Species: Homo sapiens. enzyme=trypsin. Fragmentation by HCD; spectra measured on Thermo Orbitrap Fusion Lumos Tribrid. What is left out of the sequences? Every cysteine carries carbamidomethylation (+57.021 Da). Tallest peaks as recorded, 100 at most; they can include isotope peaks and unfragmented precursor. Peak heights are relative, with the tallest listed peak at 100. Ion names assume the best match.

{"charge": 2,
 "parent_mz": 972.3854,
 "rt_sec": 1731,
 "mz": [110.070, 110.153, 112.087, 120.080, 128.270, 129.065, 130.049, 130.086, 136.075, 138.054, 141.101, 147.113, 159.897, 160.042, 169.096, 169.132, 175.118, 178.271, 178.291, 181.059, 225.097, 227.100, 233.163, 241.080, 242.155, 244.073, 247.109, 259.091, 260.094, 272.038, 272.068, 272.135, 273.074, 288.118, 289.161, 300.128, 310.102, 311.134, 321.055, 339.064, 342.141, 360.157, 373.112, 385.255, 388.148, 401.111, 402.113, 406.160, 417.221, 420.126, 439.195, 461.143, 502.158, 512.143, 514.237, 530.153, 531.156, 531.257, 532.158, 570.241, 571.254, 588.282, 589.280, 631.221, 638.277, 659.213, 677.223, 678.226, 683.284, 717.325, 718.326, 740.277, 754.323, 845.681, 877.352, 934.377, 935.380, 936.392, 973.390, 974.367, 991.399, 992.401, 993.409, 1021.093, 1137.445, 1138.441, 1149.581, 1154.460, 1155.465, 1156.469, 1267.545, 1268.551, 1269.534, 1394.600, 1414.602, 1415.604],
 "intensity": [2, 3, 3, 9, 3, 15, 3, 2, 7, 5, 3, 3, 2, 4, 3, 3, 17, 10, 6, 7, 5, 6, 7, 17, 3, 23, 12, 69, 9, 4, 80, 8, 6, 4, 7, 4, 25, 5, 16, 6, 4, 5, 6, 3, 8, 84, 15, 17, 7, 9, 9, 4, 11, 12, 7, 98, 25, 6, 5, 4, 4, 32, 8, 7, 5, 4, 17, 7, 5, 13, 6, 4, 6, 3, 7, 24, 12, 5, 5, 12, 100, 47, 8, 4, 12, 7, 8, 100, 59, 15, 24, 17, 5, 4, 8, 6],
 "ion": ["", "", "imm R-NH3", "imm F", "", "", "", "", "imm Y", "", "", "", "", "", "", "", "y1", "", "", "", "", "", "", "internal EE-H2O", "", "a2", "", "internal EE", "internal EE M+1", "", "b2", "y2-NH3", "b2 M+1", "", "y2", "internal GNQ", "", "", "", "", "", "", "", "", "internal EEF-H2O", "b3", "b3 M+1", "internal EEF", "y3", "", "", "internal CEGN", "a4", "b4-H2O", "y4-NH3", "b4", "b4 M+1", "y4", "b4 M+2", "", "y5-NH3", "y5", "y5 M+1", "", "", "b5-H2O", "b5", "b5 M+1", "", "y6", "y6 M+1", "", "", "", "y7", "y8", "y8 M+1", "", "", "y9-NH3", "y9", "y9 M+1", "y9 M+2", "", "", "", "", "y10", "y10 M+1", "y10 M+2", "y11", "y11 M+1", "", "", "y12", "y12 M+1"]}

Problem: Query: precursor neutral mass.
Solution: Applying (m/z − 1.00728) × 2 yields 1942.756 Da.

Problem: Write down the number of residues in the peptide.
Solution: A total of 16 residues.

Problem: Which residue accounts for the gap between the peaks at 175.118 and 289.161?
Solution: Here the gap is 114.043, a match for asparagine (N) with its residue mass of 114.043.

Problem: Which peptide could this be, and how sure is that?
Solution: (-17.03)-QCEEFIYGGCEGNQNR (99%)

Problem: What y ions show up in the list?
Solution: y1, y2, y3, y4, y5, y6, y7, y8, y9, y10, y11 and y12.

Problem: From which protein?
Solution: Tissue factor pathway inhibitor (TFPI, P10646), residues 78 to 93.

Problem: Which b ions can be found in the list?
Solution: b2, b3, b4 and b5.

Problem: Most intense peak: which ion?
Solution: Peak m/z 991.399 -> y9: the last 9 residues (GGCEGNQNR), charge 1+.